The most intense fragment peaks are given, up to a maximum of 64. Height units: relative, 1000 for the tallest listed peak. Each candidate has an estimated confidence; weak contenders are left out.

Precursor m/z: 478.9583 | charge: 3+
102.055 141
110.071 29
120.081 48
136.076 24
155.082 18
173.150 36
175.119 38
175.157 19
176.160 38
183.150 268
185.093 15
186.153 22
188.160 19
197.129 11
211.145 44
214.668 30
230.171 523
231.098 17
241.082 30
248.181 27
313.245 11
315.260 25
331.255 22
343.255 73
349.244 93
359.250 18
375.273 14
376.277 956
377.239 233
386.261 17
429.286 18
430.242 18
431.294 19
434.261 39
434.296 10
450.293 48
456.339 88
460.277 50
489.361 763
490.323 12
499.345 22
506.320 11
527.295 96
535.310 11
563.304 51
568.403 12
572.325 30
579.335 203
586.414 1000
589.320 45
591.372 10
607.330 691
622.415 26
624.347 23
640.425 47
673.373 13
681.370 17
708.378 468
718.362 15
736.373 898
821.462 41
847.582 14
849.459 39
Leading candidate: [TMT6plex]-FTEEIPLK[TMT6plex] [confident]
Intensity explained: 86% | Bond coverage: 6 of 7 | Protein match: Insulin-like growth factor 2 mRNA-binding protein 3 (IGF2BP3, O00425) | Protein's organism: Homo sapiens | Neutral mass: 1433.853 Da
Matched peaks:
- 102.055: imm. E
- 120.081: imm. F
- 183.150: IP-CO internal
- 211.145: IP internal
- 230.171: intact tag
- 231.098: TE internal
- 349.244: a1
- 359.250: y1-NH3
- 376.277: y1
- 377.239: b1
- 450.293: a2
- 460.277: b2-H2O
- 489.361: y2
- 568.403: y3-H2O
- 579.335: a3
- 586.414: y3
- 589.320: b3-H2O
- 607.330: b3
- 708.378: a4
- 718.362: b4-H2O
- 736.373: b4
- 821.462: a5
- 849.459: b5

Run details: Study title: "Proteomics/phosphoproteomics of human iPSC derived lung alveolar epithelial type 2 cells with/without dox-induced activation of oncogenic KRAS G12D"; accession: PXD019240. The sample is from Homo sapiens. The sample: strain: iPSC line with NKX2-1 GFP and SFTPC tdTomato reporters; material: iPSC-derived alveolar epithelial type 2 cells; genotype: doxycycline-inducible KRAS G12D in AAVS1; extract: whole proteome; tmt mix: doxycycline vs vehicle. The protein sample was treated with trypsin for digestion. Instrument = Q Exactive HF-X. Charge deconvolution was applied to those fragments whose charge was readable.